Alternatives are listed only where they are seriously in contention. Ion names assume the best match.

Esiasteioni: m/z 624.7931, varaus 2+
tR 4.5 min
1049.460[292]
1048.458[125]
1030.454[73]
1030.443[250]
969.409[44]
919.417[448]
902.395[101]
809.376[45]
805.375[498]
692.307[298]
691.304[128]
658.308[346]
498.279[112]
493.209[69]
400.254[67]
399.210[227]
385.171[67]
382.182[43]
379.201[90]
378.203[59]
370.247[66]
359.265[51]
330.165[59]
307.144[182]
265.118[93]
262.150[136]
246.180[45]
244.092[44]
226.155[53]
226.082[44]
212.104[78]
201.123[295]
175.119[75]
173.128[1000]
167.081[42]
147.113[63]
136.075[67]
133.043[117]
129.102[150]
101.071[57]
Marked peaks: 175.119 (y1 +R), 262.150 (y2 +S), 399.210 (y3 +H), 498.279 (y4 +V), 658.308 (y5 +C(+57.02)), 805.375 (y6 +F), 919.417 (y7 +N), 1048.458 (y8 +E), 201.123 (b2 +TV), 330.165 (b3 +E), 382.182 (y3-NH3), 902.395 (y7-NH3), 1030.454 (y8-H2O), 173.128 (a2), 226.082 (internal-EN-H2O), 244.092 (internal-EN), 133.043 (immonium C(cam))
Call: TVENFC(+57.02)VHSR (prob. 99%)
Mods: carbamidomethylation on C6; Formula: C52H81N17O17S; Theoretical neutral mass: 1247.5717 Da; Error: -0.0 ppm; Intensity explained: 61%; Cleavages seen: 8 of 9; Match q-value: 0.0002; Observed mass: 1247.572 Da; Stretches of unproven order: T1-V2

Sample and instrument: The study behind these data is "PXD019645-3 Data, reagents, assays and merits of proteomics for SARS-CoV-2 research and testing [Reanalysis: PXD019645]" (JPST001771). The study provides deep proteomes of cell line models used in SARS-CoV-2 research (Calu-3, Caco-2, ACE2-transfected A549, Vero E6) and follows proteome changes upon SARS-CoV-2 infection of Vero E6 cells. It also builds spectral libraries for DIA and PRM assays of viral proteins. The digesting enzyme was trypsin. The data come from Orbitrap Fusion Lumos.